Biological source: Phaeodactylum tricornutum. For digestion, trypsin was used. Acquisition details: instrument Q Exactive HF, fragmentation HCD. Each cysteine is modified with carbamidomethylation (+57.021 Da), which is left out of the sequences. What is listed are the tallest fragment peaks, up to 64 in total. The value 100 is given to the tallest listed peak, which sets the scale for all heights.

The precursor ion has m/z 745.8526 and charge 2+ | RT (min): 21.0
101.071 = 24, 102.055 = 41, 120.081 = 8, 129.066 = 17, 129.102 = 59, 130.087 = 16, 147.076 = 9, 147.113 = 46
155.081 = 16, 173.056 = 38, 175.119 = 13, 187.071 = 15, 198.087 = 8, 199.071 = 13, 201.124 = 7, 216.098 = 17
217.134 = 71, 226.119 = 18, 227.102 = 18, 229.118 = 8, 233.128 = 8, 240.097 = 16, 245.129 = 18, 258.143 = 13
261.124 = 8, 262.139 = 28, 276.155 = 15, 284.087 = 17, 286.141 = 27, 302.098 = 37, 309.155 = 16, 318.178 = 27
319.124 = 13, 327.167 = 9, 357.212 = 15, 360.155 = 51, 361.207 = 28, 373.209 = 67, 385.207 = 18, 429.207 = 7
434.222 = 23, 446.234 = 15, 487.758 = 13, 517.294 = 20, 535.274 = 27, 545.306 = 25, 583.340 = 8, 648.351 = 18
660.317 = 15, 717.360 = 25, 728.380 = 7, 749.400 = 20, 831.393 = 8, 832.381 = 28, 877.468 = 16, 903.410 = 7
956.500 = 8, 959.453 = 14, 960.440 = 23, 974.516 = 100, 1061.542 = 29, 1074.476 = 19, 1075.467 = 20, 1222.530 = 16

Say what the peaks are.
| m/z | ion |
|---|---|
| 147.113 | y1 |
| 276.155 | y2 |
| 434.222 | y4 |
| 535.274 | y5 |
| 648.351 | y6 |
| 749.400 | y7 |
| 877.468 | y9 |
| 974.516 | y10 |
| 487.758 | y10++ |
| 1061.542 | y11 |
| 173.056 | b2 |
| 302.098 | b3 |
| 129.102 | y1-H2O |
| 130.087 | y1-NH3 |
| 258.143 | y2-H2O |
| 956.500 | y10-H2O |
| 284.087 | b3-H2O |
| 226.119 | int. PGA |
| 327.167 | int. PGAT |
| 373.209 | int. LTSA |
| 101.071 | immonium Q |
| 102.055 | immonium E |

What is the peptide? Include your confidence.
* DGEQSPGATLTSAEK (high)
Apparently also in the isolation window: SSPFDGANGDVQGNK, charge 2, m/z 746.84; its peaks: y3 318.178, y4 446.234, y5 545.306, y8 831.393, y10 959.453, y11 1074.476